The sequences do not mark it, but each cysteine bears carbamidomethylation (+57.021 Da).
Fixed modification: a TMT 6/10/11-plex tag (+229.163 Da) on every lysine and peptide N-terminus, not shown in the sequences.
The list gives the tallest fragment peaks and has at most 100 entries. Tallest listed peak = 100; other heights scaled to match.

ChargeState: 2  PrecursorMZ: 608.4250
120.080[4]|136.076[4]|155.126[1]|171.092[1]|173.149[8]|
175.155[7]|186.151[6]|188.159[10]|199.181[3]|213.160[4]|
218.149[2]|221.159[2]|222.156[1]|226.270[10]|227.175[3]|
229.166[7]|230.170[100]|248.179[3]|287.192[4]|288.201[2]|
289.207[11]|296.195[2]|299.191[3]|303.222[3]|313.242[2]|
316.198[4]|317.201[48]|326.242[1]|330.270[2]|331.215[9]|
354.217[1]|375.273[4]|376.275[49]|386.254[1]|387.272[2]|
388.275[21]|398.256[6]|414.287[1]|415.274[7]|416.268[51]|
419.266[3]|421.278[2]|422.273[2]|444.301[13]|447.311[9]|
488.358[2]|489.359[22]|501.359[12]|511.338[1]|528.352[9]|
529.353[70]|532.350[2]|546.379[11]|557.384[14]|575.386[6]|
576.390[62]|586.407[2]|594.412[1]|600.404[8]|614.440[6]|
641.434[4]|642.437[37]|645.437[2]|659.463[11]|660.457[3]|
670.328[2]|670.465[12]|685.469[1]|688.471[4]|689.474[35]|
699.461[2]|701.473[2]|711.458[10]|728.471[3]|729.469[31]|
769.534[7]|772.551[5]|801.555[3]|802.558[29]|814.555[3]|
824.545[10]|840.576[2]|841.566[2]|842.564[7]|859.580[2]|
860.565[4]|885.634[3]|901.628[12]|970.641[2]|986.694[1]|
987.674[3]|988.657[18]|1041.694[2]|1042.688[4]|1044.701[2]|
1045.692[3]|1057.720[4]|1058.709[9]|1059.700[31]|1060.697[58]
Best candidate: TLILVAK (prob. 99%)
Modifications: only the fixed ones
Molecular formula: C52[13C]8H108N10[15N]2O13
Calculated monoisotopic mass: 1214.8368 Da
Protein's organism: Homo sapiens
Order not fixed by the main ion series: none
Marked peaks:
* 376.275 = y1+
* 447.311 = y2+
* 546.379 = y3+
* 659.463 = y4+
* 772.551 = y5+
* 885.634 = y6+
* 331.215 = b1+
* 444.301 = b2+
* 557.384 = b3+
* 670.465 = b4+
* 769.534 = b5+
* 840.576 = b6+
* 529.353 = y3-NH3+
* 642.437 = y4-NH3+
* 303.222 = a1+
* 326.242 = int. ILV
* 230.170 = tag ion

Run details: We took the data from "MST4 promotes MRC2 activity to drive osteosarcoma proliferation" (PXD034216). Sample species: Homo sapiens. Experimental condition: strain: SaOS-2; material: osteosarcoma cells; tmt mix: MST4 overexpression and empty vector control, three replicates each. Digestion protease: trypsin. MS2 spectra: HCD, acquired on Orbitrap Fusion.